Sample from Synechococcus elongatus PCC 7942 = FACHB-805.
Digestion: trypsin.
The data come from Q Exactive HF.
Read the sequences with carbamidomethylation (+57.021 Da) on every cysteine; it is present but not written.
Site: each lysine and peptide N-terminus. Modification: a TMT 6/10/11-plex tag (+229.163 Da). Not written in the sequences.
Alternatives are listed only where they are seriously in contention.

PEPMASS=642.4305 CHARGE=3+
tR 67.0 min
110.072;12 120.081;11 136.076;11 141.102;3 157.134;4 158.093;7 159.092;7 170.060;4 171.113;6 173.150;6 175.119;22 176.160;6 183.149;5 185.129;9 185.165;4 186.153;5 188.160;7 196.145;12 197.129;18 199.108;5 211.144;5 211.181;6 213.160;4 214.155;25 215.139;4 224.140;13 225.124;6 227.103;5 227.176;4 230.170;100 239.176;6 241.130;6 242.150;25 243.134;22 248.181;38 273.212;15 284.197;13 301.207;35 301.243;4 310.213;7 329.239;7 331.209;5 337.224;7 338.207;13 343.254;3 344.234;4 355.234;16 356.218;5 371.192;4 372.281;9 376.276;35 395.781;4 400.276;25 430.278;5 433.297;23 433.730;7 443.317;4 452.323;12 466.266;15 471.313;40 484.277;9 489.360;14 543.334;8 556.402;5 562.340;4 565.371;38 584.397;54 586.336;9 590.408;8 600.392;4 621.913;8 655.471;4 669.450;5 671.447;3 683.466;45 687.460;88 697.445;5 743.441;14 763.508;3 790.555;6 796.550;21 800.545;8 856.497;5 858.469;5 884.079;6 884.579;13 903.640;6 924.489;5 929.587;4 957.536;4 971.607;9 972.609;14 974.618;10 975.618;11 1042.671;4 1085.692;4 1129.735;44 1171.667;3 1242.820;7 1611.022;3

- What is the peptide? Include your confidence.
  AVALVIPELKGK [0.99]

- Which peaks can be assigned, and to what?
    230.17 cleaved tag
  584.40 b(4)
  683.47 b(5)
  1129.74 y(6)
  471.31 b(3)
  565.37 y(6)++
  376.28 y(1)
  301.21 b(1)
  400.28 b(2)
  433.30 y(2)
  796.55 b(6)
  273.21 a(1)
  284.20 int(VAL)
  452.32 y(4)++
  372.28 a(2)
  621.91 y(7)++
  1242.82 y(7)
  310.21 int(VIP)
  790.56 y(3)
  903.64 y(4)
  556.40 a(4)
  697.45 int(PELK)
  600.39 int(ELK)
  443.32 a(3)
  395.78 y(3)++
  655.47 a(5)
  763.51 y(10)++
  671.45 y(8)++
Further peaks fit a co-eluting peptide: VVDLAELAAR, charge 2, m/z 643.39; its peaks: y(1) 175.12, y(4) 430.28, b(3) 543.33, y(7) 743.44, b(6) 856.50, y(8) 858.47, y(9) 957.54